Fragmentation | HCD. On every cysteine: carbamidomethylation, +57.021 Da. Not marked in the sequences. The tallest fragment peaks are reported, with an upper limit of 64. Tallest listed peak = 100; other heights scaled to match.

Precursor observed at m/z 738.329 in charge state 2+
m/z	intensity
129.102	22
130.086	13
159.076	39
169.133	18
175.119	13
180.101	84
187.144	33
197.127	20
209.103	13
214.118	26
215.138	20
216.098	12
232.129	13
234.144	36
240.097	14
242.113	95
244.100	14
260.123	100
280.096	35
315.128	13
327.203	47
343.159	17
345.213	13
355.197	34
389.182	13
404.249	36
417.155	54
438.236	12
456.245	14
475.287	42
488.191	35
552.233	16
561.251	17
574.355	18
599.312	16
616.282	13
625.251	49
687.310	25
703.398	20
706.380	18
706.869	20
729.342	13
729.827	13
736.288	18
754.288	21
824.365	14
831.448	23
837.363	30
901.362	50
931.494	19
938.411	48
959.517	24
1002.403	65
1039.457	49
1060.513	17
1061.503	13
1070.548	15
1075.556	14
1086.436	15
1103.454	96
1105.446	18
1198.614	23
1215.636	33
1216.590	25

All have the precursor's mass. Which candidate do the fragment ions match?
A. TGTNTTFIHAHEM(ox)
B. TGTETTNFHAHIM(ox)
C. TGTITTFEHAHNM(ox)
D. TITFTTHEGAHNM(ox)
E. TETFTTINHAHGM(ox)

Option C: TGTITTFEHAHNM(ox). b and y ions matched in the spectrum: 2 for A, 2 for B, 11 for C, 4 for D and 0 for E.

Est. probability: 99%
Peak annotations: [(280.10, "y2"), (417.16, "y3"), (488.19, "y4"), (625.25, "y5"), (754.29, "y6"), (901.36, "y7"), (1002.40, "y8"), (1103.45, "y9"), (552.23, "y9^2"), (159.08, "b2"), (260.12, "b3"), (216.10, "y2-CH4SO"), (561.25, "y5-CH4SO"), (736.29, "y6-H2O"), (837.36, "y7-CH4SO"), (938.41, "y8-CH4SO"), (1039.46, "y9-CH4SO"), (1086.44, "y9-NH3"), (242.11, "b3-H2O"), (355.20, "b4-H2O"), (456.25, "b5-H2O"), (232.13, "a3"), (187.14, "internal TI-CO"), (197.13, "internal TI-H2O"), (209.10, "internal HA"), (215.14, "internal TI")]
Another precursor seems to contribute: LM(ox)QQQQEVAGLSK [z=2] - y2 234.14, b3 389.18, y4 404.25, y5 475.29, y6 574.36, y7 703.40, y9 959.52, y11 1215.64